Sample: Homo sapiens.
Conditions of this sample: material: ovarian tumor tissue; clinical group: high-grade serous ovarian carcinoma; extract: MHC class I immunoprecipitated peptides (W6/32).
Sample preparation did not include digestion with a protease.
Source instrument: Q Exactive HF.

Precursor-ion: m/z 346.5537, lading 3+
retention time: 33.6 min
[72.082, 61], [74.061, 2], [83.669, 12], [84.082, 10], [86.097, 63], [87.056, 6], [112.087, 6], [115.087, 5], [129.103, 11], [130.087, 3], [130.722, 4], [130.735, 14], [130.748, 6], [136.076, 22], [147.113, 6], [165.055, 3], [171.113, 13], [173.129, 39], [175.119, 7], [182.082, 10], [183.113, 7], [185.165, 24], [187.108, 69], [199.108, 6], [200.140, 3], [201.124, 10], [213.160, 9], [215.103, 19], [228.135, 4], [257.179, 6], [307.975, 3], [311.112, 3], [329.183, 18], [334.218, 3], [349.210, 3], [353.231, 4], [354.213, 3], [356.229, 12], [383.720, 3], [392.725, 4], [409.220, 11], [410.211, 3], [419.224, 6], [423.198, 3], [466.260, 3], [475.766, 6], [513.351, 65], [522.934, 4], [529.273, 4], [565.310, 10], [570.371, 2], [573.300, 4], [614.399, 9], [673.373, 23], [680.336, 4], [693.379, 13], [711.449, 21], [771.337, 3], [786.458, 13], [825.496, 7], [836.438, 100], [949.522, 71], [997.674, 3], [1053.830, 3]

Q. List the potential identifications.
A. VLNPTPIKR
Confidence in the match: 99%

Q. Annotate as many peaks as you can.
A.
72.082 → imm V
74.061 → imm T
84.082 → imm K-NH3
86.097 → imm L/I
87.056 → imm N
112.087 → imm R-NH3
175.119 → y1
185.165 → a2
200.140 → y3-NH3++
213.160 → b2
257.179 → y4++
356.229 → y6++
513.351 → y4
614.399 → y5
711.449 → y6
825.496 → y7

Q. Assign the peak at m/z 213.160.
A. The ion b2 accounts for m/z 213.160: the first 2 residues (VL), charge 1+.

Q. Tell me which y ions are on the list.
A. y1, y4, y5, y6 and y7.

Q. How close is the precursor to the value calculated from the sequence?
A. The mass error is 0.0 ppm, as the calculated m/z is 346.5537.

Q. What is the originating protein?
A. Rho-related GTP-binding protein RhoG (RHOG, P84095), residues 176 to 184.